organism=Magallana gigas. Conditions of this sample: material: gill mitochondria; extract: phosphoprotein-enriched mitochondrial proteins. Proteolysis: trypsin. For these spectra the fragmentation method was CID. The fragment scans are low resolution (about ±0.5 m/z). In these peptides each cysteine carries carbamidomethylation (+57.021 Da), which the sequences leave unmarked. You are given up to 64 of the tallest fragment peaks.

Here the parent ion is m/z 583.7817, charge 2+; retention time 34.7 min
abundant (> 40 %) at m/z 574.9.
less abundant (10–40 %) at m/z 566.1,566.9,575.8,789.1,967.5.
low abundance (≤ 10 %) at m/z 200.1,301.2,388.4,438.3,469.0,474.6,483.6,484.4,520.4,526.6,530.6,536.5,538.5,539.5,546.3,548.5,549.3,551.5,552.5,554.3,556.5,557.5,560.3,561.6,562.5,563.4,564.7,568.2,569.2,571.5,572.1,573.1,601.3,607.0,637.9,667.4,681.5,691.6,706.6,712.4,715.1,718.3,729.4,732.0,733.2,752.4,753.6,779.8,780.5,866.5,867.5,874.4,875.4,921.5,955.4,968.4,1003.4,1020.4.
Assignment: AQTNWQYQK - 99%
Modified residues: none; Molecular formula: C52H75N15O16; Theoretical neutral mass: 1165.5516 Da; Precursor error: -2.4 ppm; Bond coverage: 6 of 8; Order not shown by the fragments: A1-Q2, Y7-Q8
Assignments:
200.1 → b2+
438.3 → y3+
484.4 → y7++
566.1 → y4+
566.9 → y4+ isotope
574.9 → precursor-H2O++
601.3 → b5+
712.4 → b6-NH3+
729.4 → b6+
752.4 → y5+
753.6 → y5+ isotope
866.5 → y6+
867.5 → y6+ isotope
967.5 → y7+
968.4 → y7+ isotope
1020.4 → b8+